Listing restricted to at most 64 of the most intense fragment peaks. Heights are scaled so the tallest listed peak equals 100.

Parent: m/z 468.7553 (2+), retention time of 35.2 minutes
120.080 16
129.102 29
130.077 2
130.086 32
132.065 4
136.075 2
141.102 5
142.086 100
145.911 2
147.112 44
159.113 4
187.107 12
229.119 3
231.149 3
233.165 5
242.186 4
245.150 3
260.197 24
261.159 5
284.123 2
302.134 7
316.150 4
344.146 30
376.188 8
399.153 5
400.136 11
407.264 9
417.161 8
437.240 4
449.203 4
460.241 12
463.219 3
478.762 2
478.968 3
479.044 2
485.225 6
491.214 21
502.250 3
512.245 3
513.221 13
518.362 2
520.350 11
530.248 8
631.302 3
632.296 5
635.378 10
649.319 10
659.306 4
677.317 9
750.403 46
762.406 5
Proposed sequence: K(+58.01)DDLFIK (prob. 0.75)
Precursor neutral mass: 935.496 Da
Assignments: imm F 120.080, y1-H2O 129.102, y1-NH3 130.086, y1 147.112, a1 159.113, int DL 229.119, int LF-CO 233.165, y2-H2O 242.186, y2 260.197, int LF 261.159, b2-H2O 284.123, b2 302.134, int DDL 344.146, int DLF 376.188, b3-H2O 399.153, b3-NH3 400.136, y3 407.264, b3 417.161, precursor-NH3^2 460.241, int DDLF 491.214, a4 502.250, b4-NH3 513.221, y4 520.350, b4 530.248, y5 635.378, a5 649.319, b5-H2O 659.306, b5 677.317, y6 750.403

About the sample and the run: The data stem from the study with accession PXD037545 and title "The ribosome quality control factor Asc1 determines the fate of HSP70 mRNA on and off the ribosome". Organism of origin: Saccharomyces cerevisiae. Asc1-3xFLAG yeast in YPD at 25°C, heat shocked 1 h at 42°C; glass-bead lysis; anti-FLAG M2 bead IP; in-gel trypsin digest; C18 nanoLC with 2-35% acetonitrile gradient; Orbitrap Fusion MS/MS. Conditions of this sample: strain: BY4741; material: cell lysate; genotype: Asc1-3xFLAG tagged; treatment: heat shock 42°C; time: 1 h; medium: YPD; extract: anti-FLAG immunoprecipitation. Proteins were proteolysed with trypsin. Instrument | Orbitrap Fusion.